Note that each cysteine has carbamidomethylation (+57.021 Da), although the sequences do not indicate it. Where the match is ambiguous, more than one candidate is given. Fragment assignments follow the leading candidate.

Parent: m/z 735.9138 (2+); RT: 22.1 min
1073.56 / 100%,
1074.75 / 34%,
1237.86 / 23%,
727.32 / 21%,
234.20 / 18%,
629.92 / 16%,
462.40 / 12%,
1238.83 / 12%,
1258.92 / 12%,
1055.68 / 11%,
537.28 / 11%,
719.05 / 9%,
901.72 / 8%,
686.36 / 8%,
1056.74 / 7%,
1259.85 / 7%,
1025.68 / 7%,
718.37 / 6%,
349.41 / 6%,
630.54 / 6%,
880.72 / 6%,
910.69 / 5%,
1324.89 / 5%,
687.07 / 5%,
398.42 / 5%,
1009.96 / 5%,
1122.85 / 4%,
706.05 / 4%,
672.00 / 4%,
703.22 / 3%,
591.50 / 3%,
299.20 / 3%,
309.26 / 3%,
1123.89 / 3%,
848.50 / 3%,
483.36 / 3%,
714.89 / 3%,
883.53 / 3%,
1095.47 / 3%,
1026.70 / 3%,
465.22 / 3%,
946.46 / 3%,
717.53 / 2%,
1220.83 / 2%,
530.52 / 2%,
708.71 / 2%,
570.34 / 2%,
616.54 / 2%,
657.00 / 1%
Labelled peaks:
234.20: y2 +SK
349.41: y3 +N(deam)
462.40: y4 +L
591.50: y5 +E
848.50: y7 +QE
1073.56: y9 +PK
537.28: y9^2
1258.92: y11 +GK
629.92: y11^2
398.42: b4
880.72: b8
1122.85: b10 +EL
1237.86: b11 +N(deam)
1324.89: b12 +S
1055.68: y9-H2O
1220.83: b11-NH3
727.32: precursor-H2O^2
1074.75: y9+i
1123.89: b10+i
1238.83: b11+i
1259.85: y11+i
Hits:
1. VLGKPKQEELN(deam)SK: 0.99
Modified residues: deamidation on N11
Monoisotopic mass: 1469.8090 Da
Precursor mass error: +2.8 ppm
Backbone bonds with an ion: 8 of 12
Protein: Myosin light chain 3 (Myl3, P09542)
Organism: Mus musculus

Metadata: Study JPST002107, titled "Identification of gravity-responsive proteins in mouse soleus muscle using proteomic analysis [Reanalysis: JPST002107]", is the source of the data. Organism: Mus musculus. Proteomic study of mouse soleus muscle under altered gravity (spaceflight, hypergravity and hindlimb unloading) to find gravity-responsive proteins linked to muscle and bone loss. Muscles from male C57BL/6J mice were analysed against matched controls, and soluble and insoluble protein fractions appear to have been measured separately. Sample conditions: strain: C57BL/6J; material: soleus muscle; treatment: spaceflight. The peptides come from proteins digested with trypsin. Data were collected on LTQ Orbitrap Elite. Low-resolution MS/MS; allow 0.5 m/z on fragment masses.